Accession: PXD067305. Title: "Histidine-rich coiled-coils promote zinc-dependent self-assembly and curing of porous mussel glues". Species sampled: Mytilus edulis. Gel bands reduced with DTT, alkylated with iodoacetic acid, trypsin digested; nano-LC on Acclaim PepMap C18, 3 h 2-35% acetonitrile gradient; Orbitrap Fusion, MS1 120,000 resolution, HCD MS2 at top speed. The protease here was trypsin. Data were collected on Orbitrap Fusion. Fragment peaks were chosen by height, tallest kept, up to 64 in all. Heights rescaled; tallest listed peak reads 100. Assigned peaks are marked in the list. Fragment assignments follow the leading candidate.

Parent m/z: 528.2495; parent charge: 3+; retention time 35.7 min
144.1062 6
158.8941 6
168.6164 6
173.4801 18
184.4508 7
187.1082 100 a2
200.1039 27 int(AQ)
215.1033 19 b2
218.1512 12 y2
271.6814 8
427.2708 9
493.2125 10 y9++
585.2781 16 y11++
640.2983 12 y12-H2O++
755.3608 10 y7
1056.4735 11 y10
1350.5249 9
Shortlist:
1. DVAQIADDHAN[Deamidated]DVAK: moderate
Precursor neutral mass: 1581.727 Da